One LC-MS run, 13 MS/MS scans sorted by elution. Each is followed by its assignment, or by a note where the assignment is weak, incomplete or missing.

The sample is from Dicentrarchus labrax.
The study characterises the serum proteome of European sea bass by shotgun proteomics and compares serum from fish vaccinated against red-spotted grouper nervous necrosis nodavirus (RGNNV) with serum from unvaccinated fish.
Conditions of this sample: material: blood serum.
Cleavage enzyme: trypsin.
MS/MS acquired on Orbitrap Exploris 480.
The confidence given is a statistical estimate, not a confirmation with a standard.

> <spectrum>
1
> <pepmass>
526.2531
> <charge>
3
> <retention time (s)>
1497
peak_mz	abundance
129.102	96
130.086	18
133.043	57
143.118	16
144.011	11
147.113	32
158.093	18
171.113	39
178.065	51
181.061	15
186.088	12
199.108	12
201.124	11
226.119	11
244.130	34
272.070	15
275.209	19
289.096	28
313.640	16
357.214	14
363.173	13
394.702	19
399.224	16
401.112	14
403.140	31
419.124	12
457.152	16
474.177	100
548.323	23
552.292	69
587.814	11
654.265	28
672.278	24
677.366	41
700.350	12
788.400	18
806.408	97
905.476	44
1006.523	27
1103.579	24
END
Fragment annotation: 147.11 = y1 +K | 275.21 = y2 +K | 548.32 = y4 +C[Carbamidomethyl]L | 677.37 = y5 +E | 806.41 = y6 +E | 905.48 = y7 +V | 1006.52 = y8 +T | 1103.58 = y9 +P | 552.29 = y9^2 | 587.81 = y10^2 +A | 289.10 = b2 +C[Carbamidomethyl]Q | 403.14 = b3 +N | 474.18 = b4 +A | 672.28 = b6 +PT | 129.10 = y1-H2O | 130.09 = y1-NH3 | 788.40 = y6-H2O | 394.70 = y6-H2O^2 | 700.35 = y12-NH3^2 | 272.07 = b2-NH3 | 457.15 = b4-NH3 | 654.27 = b6-H2O | 133.04 = a1 | 158.09 = internal NA-CO | 171.11 = internal PT-CO | 186.09 = internal NA | 199.11 = internal PT | 201.12 = internal TV | 401.11 = internal EEC[Carbamidomethyl]-H2O | 419.12 = internal EEC[Carbamidomethyl]
Proposed sequence: C[Carbamidomethyl]QNAPTVEEC[Carbamidomethyl]LKK (confident)
Precursor error: -0.7 ppm
Bond coverage: 10 of 12
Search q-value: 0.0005
Peptide ends: one end was not made by the enzyme

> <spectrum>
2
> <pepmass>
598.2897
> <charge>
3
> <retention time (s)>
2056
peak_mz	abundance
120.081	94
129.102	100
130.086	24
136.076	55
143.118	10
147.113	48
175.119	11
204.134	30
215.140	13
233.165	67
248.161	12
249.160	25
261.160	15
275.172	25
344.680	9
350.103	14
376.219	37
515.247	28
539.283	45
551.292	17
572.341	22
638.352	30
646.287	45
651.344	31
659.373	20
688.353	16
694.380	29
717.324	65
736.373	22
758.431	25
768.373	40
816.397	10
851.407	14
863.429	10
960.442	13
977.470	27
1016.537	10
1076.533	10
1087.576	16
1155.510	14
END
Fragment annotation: 147.11 = y1 +K | 204.13 = y2 +G | 275.17 = y3 +A | 376.22 = y4 +T | 539.28 = y5 +Y | 638.35 = y6 +V | 977.47 = y10 | 1076.53 = y11 +V | 515.25 = b5 | 646.29 = b6 +M | 717.32 = b7 +A | 816.40 = b8 +V | 1155.51 = b12 | 129.10 = y1-H2O | 130.09 = y1-NH3 | 863.43 = y9-NH3 | 960.44 = y10-NH3 | 136.08 = Y immonium
Proposed sequence: KEADAMAVD[Dehydrated]GGQVYTAGK (probable)
Precursor error: +0.6 ppm
Bond coverage: 10 of 17
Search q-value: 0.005

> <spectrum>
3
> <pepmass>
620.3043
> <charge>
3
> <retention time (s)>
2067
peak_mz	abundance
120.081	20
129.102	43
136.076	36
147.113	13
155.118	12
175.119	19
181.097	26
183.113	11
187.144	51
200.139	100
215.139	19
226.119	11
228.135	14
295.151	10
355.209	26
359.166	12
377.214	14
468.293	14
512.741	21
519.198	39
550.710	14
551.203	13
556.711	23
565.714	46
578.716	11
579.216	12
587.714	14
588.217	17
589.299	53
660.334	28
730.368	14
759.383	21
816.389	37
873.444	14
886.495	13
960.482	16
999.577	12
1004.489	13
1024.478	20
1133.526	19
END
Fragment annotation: 175.12 = y1 +R | 377.21 = y3 +TT | 589.30 = y5 +PD | 295.15 = y5^2 | 660.33 = y6 +A | 873.44 = y8 +NV | 1004.49 = y9 +M | 1133.53 = y10 +E | 730.37 = y13^2 +PTK | 816.39 = y15^2 +N[Deamidated]G | 228.14 = b2 +NI | 200.14 = a2
Proposed sequence: NIN[Deamidated]GPTKEMNVAPDTTR (confident)
Precursor error: +1.1 ppm
Bond coverage: 9 of 16
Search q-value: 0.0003
Protein's organism: Dicentrarchus labrax

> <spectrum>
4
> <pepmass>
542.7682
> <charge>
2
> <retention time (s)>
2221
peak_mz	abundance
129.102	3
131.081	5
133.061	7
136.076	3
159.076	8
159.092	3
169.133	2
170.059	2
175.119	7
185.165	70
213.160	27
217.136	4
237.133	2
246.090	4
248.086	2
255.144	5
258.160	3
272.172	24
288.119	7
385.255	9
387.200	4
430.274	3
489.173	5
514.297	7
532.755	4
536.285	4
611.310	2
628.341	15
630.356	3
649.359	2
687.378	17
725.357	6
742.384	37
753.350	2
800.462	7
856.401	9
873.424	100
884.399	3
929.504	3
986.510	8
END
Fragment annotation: 133.06 = y1 +N | 248.09 = y2 +D | 237.13 = b2 +VH | 536.29 = b5 +LDA | 649.36 = b6 +I
Proposed sequence: VHLDAITSDN (likely)

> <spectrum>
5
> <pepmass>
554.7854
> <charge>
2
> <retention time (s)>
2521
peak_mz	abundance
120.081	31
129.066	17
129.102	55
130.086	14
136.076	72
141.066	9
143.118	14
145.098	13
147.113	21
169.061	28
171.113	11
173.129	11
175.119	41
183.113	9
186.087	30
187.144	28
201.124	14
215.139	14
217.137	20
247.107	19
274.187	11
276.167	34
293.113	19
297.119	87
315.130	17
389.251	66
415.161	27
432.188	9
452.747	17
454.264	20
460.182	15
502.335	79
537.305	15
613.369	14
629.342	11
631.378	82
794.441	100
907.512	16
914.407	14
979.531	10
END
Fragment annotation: 175.12 = y1 +R | 276.17 = y2 +T | 389.25 = y3 +L | 502.34 = y4 +I | 631.38 = y5 +E | 794.44 = y6 +Y | 979.53 = y8 +GQ | 315.13 = b3 +Q[Deamidated]GQ | 613.37 = y5-H2O | 452.75 = y7-H2O^2 | 169.06 = b2-H2O | 297.12 = b3-H2O | 460.18 = b4-H2O | 186.09 = internal GQ | 187.14 = internal LT-CO | 215.14 = internal LT | 293.11 = internal YE | 136.08 = Y immonium
Proposed sequence: Q[Deamidated]GQYEILTR (probable); else QGQ[Deamidated]YEILTR (unlikely)
These differ only in where the modification sits.
Precursor error: +0.2 ppm
Bond coverage: 7 of 8

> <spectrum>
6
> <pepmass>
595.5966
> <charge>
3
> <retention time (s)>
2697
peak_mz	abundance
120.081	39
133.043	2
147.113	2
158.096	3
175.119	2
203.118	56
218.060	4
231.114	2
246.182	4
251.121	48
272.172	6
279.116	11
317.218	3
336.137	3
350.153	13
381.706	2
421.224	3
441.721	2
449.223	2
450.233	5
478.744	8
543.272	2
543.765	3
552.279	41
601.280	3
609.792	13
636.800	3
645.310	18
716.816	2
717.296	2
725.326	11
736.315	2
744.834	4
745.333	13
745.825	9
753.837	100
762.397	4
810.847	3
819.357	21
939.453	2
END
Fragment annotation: 175.12 = y1 +R | 272.17 = y2 +P | 762.40 = y7 | 381.71 = y7^2 | 450.23 = y8^2 +H | 478.74 = y9^2 +G | 552.28 = y10^2 +F | 609.79 = y11^2 +D | 645.31 = y12^2 +A | 725.33 = y13^2 +C[Carbamidomethyl] | 753.84 = y14^2 +G | 819.36 = y15^2 +M | 279.12 = b2 +FM | 336.14 = b3 +G | 441.72 = y8-NH3^2 | 939.45 = y9-NH3 | 543.77 = y10-NH3^2 | 601.28 = y11-NH3^2 | 636.80 = y12-NH3^2 | 716.82 = y13-NH3^2 | 744.83 = y14-H2O^2 | 810.85 = y15-NH3^2 | 251.12 = a2 | 218.06 = internal GC[Carbamidomethyl] | 120.08 = F immonium | 133.04 = C(cam) immonium
Proposed sequence: FMGC[Carbamidomethyl]ADFGHGGGYRPR (confident)
Precursor error: +0.5 ppm
Bond coverage: 11 of 15
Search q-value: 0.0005
Peptide ends: one end was not made by the enzyme

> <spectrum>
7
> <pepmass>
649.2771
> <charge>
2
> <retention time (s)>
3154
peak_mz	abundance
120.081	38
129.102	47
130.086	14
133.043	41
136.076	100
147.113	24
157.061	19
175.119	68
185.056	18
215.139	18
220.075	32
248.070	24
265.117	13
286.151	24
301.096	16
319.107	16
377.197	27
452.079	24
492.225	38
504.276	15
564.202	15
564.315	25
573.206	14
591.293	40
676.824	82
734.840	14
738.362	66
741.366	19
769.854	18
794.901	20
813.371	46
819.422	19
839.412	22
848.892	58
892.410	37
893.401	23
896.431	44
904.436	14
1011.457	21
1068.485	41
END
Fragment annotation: 175.12 = y1 +R | 377.20 = y3 +MA | 492.23 = y4 +D | 591.29 = y5 +V | 738.36 = y6 +F | 839.41 = y7 +T | 896.43 = y8 +G | 1011.46 = y9 +D | 1068.49 = y10 +G | 120.08 = F immonium
Proposed sequence: NN[Deamidated]GDGTFVDMAR (probable); else N[Deamidated]NGDGTFVDMAR (unlikely)
These differ only in where the modification sits.
Precursor error: -0.6 ppm
Bond coverage: 9 of 11
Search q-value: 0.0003

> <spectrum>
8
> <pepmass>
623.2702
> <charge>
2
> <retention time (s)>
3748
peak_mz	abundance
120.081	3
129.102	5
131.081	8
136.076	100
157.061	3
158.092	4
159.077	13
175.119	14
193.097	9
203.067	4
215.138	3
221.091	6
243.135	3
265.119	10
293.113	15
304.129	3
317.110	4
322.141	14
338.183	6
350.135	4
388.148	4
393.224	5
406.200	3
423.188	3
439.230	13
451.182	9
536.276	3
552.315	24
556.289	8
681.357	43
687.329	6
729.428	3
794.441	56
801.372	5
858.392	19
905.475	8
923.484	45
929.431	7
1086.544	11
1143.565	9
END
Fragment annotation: 175.12 = y1 +R | 393.22 = y3 +AF | 556.29 = y4 +Y | 687.33 = y5 +M | 801.37 = y6 +N | 858.39 = y7 +G | 929.43 = y8 +A | 203.07 = b2 +SD | 317.11 = b3 +N | 388.15 = b4 +A | 158.09 = y1-NH3 | 120.08 = F immonium | 136.08 = Y immonium
Proposed sequence: SDNAGNMYAFR (confident)
Precursor error: +1.1 ppm
Bond coverage: 8 of 10
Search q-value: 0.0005
Peptide ends: one end was not made by the enzyme

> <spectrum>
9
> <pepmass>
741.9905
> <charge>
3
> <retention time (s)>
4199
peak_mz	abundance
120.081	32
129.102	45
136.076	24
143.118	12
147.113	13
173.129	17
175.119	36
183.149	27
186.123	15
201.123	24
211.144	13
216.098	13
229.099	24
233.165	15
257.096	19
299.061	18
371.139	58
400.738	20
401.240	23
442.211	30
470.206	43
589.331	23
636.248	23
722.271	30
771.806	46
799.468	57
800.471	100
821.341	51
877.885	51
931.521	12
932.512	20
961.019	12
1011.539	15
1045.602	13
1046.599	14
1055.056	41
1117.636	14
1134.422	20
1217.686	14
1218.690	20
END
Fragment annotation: 175.12 = y1 +R | 1134.42 = y9 | 636.25 = y10^2 +H | 722.27 = y12^2 +GD | 771.81 = y13^2 +V | 821.34 = y14^2 +V | 877.89 = y15^2 +I | 257.10 = b2 +C[Pyro-carbamidomethyl]I | 371.14 = b3 +N | 470.21 = b4 +V | 229.10 = a2 | 442.21 = a4
Proposed sequence: C[Pyro-carbamidomethyl]INVIVVGDHGMEETHC[Carbamidomethyl]DR (likely)

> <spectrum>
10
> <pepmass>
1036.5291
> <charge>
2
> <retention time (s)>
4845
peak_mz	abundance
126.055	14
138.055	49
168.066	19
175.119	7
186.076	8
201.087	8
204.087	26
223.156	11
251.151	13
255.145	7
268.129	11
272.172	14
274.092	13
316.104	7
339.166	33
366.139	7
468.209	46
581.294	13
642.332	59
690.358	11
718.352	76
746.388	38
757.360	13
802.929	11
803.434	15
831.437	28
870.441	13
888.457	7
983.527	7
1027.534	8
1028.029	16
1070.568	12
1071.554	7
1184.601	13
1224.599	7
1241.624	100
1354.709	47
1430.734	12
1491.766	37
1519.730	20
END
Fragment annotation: 175.12 = y1 +R | 272.17 = y2 +P | 642.33 = y7 | 757.36 = y8 +D | 870.44 = y9 +L | 983.53 = y10 +L | 1070.57 = y11 +S | 1184.60 = y12 +N | 1241.62 = y13 +G | 1354.71 = y14 +I | 1491.77 = y15 +H | 746.39 = y15^2 | 802.93 = y16^2 +I | 268.13 = b3 +LN[Ammonia-loss]G | 339.17 = b4 +A | 468.21 = b5 +E | 581.29 = b6 +I | 718.35 = b7 +H | 831.44 = b8 +I | 888.46 = b9 +G | 1430.73 = b14 | 255.15 = y2-NH3 | 1224.60 = y13-NH3 | 690.36 = a7 | 1027.53 = prec-H2O^2 | 201.09 = internal AE | 223.16 = internal IH-CO | 251.15 = internal IH | 803.43 = y16^2 isotope | 1028.03 = prec-H2O^2 isotope
Proposed sequence: LN[Ammonia-loss]GAEIHIGNSLLDGGAANPR (likely)

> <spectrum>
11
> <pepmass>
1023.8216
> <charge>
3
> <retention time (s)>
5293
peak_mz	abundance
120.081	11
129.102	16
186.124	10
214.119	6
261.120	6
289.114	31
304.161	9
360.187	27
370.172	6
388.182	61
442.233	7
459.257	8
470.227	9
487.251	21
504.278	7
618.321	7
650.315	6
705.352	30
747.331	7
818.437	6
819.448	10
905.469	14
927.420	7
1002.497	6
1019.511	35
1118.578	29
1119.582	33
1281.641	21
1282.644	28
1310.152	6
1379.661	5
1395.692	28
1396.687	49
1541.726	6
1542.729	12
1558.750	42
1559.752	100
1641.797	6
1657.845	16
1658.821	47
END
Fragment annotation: 819.45 = y7 | 1310.15 = y22^2 | 129.10 = y1-H2O | 504.28 = y4-H2O | 120.08 = F immonium
Proposed sequence: FTDSPQ[Deamidated]QSYTAEFEVKEYVLPSFEVK (unlikely); else FTDSPQQ[Deamidated]SYTAEFEVKEYVLPSFEVK (unlikely)
These differ only in where the modification sits.

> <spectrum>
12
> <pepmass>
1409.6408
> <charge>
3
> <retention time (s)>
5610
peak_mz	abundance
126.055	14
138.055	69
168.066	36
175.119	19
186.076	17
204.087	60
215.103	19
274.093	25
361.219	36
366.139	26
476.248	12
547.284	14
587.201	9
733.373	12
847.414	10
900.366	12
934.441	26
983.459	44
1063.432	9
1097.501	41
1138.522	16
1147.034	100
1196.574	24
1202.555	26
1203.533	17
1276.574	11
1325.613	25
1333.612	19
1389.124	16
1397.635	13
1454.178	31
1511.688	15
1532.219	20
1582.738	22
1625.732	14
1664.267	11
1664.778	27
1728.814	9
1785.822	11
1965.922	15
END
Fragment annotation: 175.12 = y1 +R | 361.22 = y3 +SV | 476.25 = y4 +D | 547.28 = y5 +A | 733.37 = y6 +W | 847.41 = y7 +N | 934.44 = y8 +S | 1097.50 = y9 +Y | 1196.57 = y10 +V | 1325.61 = y11 +E | 1511.69 = y12 +W | 1625.73 = y13 +N | 1965.92 = y16 +PDK | 983.46 = y16^2 | 1147.03 = y19^2 +PTE | 1276.57 = y21^2 +MQ | 1333.61 = y22^2 +N | 1397.64 = y23^2 +Q | 1454.18 = y24^2 +L | 1532.22 = y26^2 +GV | 1582.74 = y27^2 +T | 1664.27 = y28^2 +Y | 1728.81 = y29^2 +Q[Deamidated] | 1785.82 = y30^2 +N | 215.10 = b2 +VD | 900.37 = b9 | 1063.43 = b10 +Y | 1138.52 = y19-NH3^2 | 1202.56 = y20-NH3^2 | 1389.12 = y23-NH3^2 | 1664.78 = y28^2 isotope
Proposed sequence: VDVNGGDNQ[Deamidated]YTGVLQNMQPTEPDKNWEVYSNWADSVR (possible); else VDVNGGDN[Deamidated]QYTGVLQNMQPTEPDKNWEVYSNWADSVR (unlikely); else VDVN[Deamidated]GGDNQYTGVLQNMQPTEPDKNWEVYSNWADSVR (unlikely)
These differ only in where the modification sits.
Protein's organism: Dicentrarchus labrax

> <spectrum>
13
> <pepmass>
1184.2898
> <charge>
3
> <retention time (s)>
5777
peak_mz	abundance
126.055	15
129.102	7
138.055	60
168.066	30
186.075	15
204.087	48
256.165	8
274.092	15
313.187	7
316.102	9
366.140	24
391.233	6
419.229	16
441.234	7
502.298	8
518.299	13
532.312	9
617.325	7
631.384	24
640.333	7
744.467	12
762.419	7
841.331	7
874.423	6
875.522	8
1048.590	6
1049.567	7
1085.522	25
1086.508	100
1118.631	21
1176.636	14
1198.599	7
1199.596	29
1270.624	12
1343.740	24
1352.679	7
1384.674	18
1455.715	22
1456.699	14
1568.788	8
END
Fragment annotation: 502.30 = y4 | 617.33 = y5 +D | 874.42 = y7 +EQ | 1086.51 = y9 +PN[Deamidated] | 1199.60 = y10 +L | 1270.62 = y11 +A | 1384.67 = y12 +N | 1455.72 = y13 +A | 1568.79 = y14 +L | 256.17 = b3 +IAA | 419.23 = b4 +Y | 532.31 = b5 +L | 631.38 = b6 +V | 744.47 = b7 +L | 875.52 = b8 +M | 1118.63 = b10 +KD | 1343.74 = b12 +PQ | 1048.59 = b19^2 | 1176.64 = b22^2 +ANA | 129.10 = y1-H2O | 762.42 = b14-H2O^2 | 391.23 = a4 | 313.19 = internal LAQ | 441.23 = internal PTEL | 640.33 = internal PTELAQ
Proposed sequence: IAAYLVLMKDPQPTELAQLANALPN[Deamidated]EQDQQVK (probable); else IAAYLVLMKDPQPTELAQLANALPNEQ[Deamidated]DQQVK (unlikely)
These differ only in where the modification sits.
Precursor error: +2.4 ppm
Bond coverage: 17 of 31
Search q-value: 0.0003